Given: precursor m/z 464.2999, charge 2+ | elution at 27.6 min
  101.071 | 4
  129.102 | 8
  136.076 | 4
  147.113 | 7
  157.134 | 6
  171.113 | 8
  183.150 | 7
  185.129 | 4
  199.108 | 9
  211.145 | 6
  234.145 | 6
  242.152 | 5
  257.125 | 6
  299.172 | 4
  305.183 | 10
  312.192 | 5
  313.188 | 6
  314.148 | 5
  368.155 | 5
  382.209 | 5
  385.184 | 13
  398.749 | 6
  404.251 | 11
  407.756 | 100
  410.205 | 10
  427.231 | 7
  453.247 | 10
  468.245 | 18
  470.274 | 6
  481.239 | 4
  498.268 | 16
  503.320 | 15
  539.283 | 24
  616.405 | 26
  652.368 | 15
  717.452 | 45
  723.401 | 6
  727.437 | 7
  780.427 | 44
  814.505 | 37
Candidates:
* IPTLVGLSK [near certain]
PTMs: none | Calculated mass: 926.5801 Da | Precursor error: +5.6 ppm | Explained intensity: 53% | Precursor neutral mass: 926.585 Da
Explained peaks:
  101.071 | 4 <n/a>
  129.102 | 8 <y1-H2O>
  136.076 | 4 <n/a>
  147.113 | 7 <y1>
  157.134 | 6 <n/a>
  171.113 | 8 <n/a>
  183.150 | 7 <a2>
  185.129 | 4 <n/a>
  199.108 | 9 <internal PT>
  211.145 | 6 <b2>
  234.145 | 6 <y2>
  242.152 | 5 <n/a>
  257.125 | 6 <n/a>
  299.172 | 4 <n/a>
  305.183 | 10 <n/a>
  312.192 | 5 <b3>
  313.188 | 6 <n/a>
  314.148 | 5 <n/a>
  368.155 | 5 <n/a>
  382.209 | 5 <n/a>
  385.184 | 13 <n/a>
  398.749 | 6 <y8-H2O++>
  404.251 | 11 <y4>
  407.756 | 100 <y8++>
  410.205 | 10 <n/a>
  427.231 | 7 <n/a>
  453.247 | 10 <n/a>
  468.245 | 18 <n/a>
  470.274 | 6 <n/a>
  481.239 | 4 <n/a>
  498.268 | 16 <n/a>
  503.320 | 15 <y5>
  539.283 | 24 <n/a>
  616.405 | 26 <y6>
  652.368 | 15 <n/a>
  717.452 | 45 <y7>
  723.401 | 6 <n/a>
  727.437 | 7 <n/a>
  780.427 | 44 <n/a>
  814.505 | 37 <y8>
Another precursor seems to contribute: IGGAQAIGALAYGTK (3+), giving b2 at 171.113; b4 at 299.172; y3 at 305.183; b5 at 427.231; y4 at 468.245; b6 at 498.268; y5 at 539.283; y6 at 652.368; y7 at 723.401; y8 at 780.427

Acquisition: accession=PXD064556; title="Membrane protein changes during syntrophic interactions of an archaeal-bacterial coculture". Species listed for the study: Nitratidesulfovibrio vulgaris str. Hildenborough and Methanococcus maripaludis S2. Experimental condition: treatment: monoculture; material: whole cells; medium: CCMA medium, anaerobic, 37 °C; time: stationary phase. The digest was prepared with trypsin. Acquisition details: instrument Orbitrap Exploris 480, fragmentation HCD.